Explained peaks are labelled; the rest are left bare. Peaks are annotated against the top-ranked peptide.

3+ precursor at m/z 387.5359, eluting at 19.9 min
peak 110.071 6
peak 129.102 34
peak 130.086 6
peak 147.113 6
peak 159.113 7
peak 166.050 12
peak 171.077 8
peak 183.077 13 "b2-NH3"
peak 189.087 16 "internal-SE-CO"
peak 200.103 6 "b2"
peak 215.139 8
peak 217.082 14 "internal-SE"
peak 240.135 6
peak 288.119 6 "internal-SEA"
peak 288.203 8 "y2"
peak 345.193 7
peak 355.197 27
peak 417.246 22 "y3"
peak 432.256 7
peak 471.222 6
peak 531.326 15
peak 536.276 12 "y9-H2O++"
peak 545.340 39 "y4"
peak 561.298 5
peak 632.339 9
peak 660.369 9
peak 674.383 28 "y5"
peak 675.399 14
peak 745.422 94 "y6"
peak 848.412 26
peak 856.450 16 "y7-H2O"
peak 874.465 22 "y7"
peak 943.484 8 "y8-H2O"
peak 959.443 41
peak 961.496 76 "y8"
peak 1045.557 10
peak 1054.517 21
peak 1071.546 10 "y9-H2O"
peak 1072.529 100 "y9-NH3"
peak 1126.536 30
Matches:
  AQSEAEKERI [0.99]
Modified residues: none
Elemental formula: C47H81N15O19
Theoretical neutral mass: 1159.5833 Da
Explained intensity: 60%
Bonds covered: 7 of 9
Source protein: U5 small nuclear ribonucleoprotein 200 kDa helicase (SNRNP200, O75643)
Residues: 337-346
Protein's organism: Homo sapiens
Measured neutral mass: 1159.586 Da
Order not shown by the fragments: A1-Q2, R9-I10

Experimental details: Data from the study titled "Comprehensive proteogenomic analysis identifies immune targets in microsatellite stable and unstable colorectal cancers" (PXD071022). Sample organism: Homo sapiens. Conditions of this sample: material: primary tumor tissue (colon); clinical group: gastrointestinal stromal tumor; extract: HLA class I peptides (W6/32 immunoprecipitation). The samples were not digested with a protease. Acquired on Orbitrap Ascend.